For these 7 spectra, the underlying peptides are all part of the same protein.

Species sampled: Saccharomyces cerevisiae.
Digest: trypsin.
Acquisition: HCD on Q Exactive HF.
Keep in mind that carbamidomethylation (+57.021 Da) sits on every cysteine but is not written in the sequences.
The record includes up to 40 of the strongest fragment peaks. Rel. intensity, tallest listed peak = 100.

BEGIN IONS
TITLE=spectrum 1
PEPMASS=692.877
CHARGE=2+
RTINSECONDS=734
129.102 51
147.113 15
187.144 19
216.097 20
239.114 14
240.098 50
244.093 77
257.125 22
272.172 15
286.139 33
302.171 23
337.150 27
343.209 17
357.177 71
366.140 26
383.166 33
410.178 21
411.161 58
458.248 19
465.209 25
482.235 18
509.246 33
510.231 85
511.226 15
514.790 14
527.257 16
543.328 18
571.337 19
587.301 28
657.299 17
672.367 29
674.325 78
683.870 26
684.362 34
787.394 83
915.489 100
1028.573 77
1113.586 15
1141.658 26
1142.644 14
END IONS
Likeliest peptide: NELLKDETVAPR
Confidence in the match: 0.99
Peak assignments: 272.172 (y2), 343.209 (y3), 543.328 (y5), 672.367 (y6), 787.394 (y7), 915.489 (y8), 458.248 (y8++), 1028.573 (y9), 514.790 (y9++), 1141.658 (y10), 571.337 (y10++), 244.093 (b2), 357.177 (b3), 1113.586 (b10), 216.097 (a2), 683.870 (precursor-H2O++), 684.362 (precursor-NH3++)

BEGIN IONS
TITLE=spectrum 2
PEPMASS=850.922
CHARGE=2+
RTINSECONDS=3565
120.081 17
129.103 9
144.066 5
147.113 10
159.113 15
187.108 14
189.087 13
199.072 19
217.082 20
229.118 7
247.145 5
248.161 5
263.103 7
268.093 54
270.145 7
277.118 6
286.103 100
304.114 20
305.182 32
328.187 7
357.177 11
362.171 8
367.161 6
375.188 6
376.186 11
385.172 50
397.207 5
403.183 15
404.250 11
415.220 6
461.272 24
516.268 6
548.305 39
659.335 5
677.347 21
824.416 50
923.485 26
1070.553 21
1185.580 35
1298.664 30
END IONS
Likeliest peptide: DTSVLDFVFESGVGTK
Confidence in the match: 0.99
Peak assignments: 147.113 (y1), 248.161 (y2), 305.182 (y3), 404.250 (y4), 461.272 (y5), 548.305 (y6), 677.347 (y7), 824.416 (y8), 923.485 (y9), 1070.553 (y10), 1185.580 (y11), 1298.664 (y12), 217.082 (b2), 304.114 (b3), 403.183 (b4), 516.268 (b5), 129.103 (y1-H2O), 659.335 (y7-H2O), 199.072 (b2-H2O), 286.103 (b3-H2O), 385.172 (b4-H2O), 189.087 (a2), 375.188 (a4), 159.113 (internal SV-CO), 187.108 (internal SV), 229.118 (internal LD), 247.145 (internal FV), 263.103 (internal DF), 277.118 (internal FE), 328.187 (internal VLD), 362.171 (internal DFV), 376.186 (internal LDF), 415.220 (internal SVLD), 120.081 (imm F)

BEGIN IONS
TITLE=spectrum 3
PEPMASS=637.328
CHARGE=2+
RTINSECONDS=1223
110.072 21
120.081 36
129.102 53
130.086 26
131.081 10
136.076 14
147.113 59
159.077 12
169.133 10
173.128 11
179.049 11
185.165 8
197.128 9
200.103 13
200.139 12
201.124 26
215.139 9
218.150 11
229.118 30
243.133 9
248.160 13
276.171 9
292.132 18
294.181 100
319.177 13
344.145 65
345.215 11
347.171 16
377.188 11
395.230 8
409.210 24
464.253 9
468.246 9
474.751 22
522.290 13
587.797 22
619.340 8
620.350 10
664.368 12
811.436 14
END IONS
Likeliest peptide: VPEHFFGELAK
Confidence in the match: 0.90
Peak assignments: 147.113 (y1), 218.150 (y2), 664.368 (y6), 811.436 (y7), 474.751 (y8++), 587.797 (y10++), 197.128 (b2), 129.102 (y1-H2O), 130.086 (y1-NH3), 200.139 (y2-H2O), 201.124 (y2-NH3), 169.133 (a2), 110.072 (imm H), 120.081 (imm F)

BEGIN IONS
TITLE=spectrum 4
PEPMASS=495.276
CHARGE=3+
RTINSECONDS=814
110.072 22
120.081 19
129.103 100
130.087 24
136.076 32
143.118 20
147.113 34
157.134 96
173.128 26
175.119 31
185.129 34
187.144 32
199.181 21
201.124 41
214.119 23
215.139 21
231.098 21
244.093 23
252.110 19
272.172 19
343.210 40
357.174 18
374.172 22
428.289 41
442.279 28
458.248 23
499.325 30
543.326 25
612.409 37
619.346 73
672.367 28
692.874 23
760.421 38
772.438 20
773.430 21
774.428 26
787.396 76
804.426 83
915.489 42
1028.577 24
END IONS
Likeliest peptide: VNELLKDETVAPR
Confidence in the match: 0.99
Peak assignments: 175.119 (y1), 272.172 (y2), 343.210 (y3), 442.279 (y4), 543.326 (y5), 672.367 (y6), 787.396 (y7), 915.489 (y8), 458.248 (y8++), 1028.577 (y9), 692.874 (y12++), 214.119 (b2), 357.174 (internal NEL)

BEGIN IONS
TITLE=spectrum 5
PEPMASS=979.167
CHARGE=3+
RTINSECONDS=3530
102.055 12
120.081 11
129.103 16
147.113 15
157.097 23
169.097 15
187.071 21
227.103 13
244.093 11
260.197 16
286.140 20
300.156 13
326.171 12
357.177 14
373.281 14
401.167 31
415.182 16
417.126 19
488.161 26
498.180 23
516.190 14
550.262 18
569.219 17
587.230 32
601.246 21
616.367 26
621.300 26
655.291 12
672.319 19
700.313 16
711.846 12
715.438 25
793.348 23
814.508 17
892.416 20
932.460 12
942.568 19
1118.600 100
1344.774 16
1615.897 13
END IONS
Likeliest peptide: VGEDDAIPEVSHAGDVSTTLQVVNELLK
Confidence in the match: 0.99
Peak assignments: 147.113 (y1), 260.197 (y2), 373.281 (y3), 616.367 (y5), 715.438 (y6), 814.508 (y7), 942.568 (y8), 1344.774 (y12), 1615.897 (y15), 1118.600 (y21++), 157.097 (b2), 286.140 (b3), 401.167 (b4), 516.190 (b5), 587.230 (b6), 700.313 (b7), 498.180 (b5-H2O), 569.219 (b6-H2O), 129.103 (a2), 672.319 (a7), 187.071 (internal GE), 227.103 (internal PE), 244.093 (internal NE), 300.156 (internal DAI), 326.171 (internal PEV), 357.177 (internal NEL), 415.182 (internal DDAI), 417.126 (internal GEDD), 550.262 (internal PEVSH), 621.300 (internal PEVSHA), 102.055 (imm E)

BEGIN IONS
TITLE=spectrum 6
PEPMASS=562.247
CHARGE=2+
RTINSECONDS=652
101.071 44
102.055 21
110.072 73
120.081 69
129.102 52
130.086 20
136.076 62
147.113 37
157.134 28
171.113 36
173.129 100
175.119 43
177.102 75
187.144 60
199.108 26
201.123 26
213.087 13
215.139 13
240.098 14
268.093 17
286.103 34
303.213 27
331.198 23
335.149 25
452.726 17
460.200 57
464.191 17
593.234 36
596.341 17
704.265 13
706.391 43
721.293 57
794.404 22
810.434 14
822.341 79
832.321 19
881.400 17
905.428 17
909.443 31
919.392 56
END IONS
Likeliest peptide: GFPTQEECR
Confidence in the match: 0.99
Peak assignments: 175.119 (y1), 335.149 (y2), 464.191 (y3), 593.234 (y4), 721.293 (y5), 822.341 (y6), 919.392 (y7), 460.200 (y7++), 704.265 (y5-NH3), 177.102 (a2), 101.071 (imm Q), 102.055 (imm E), 120.081 (imm F)

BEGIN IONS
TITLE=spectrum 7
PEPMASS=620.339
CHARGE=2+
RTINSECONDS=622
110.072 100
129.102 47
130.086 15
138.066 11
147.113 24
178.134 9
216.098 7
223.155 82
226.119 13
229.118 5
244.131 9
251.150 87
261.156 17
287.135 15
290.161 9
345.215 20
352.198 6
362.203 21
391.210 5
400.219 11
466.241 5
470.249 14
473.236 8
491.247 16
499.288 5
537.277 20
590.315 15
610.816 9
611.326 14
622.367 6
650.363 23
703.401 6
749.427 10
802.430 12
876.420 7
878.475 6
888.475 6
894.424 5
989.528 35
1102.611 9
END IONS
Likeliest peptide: HLTNAIVETNK
Confidence in the match: 0.99
Peak assignments: 147.113 (y1), 261.156 (y2), 362.203 (y3), 491.247 (y4), 590.315 (y5), 703.401 (y6), 888.475 (y8), 989.528 (y9), 1102.611 (y10), 251.150 (b2), 352.198 (b3), 466.241 (b4), 537.277 (b5), 650.363 (b6), 749.427 (b7), 878.475 (b8), 129.102 (y1-H2O), 130.086 (y1-NH3), 244.131 (y2-NH3), 473.236 (y4-H2O), 223.155 (a2), 622.367 (a6), 216.098 (internal TN), 229.118 (internal VE), 287.135 (internal TNA), 400.219 (internal LTNA), 110.072 (imm H)

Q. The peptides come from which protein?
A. Elongation factor 3A (YEF3, P16521).

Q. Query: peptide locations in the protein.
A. VPEHFFGELAK (46-56), HLTNAIVETNK (132-142), VGEDDAIPEVSHAGDVSTTLQVVNELLK (323-350), VNELLKDETVAPR (345-357), NELLKDETVAPR (346-357), GFPTQEECR (483-491), DTSVLDFVFESGVGTK (505-520).

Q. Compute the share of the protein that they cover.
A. Of 1044 residues, they cover 82 (8%).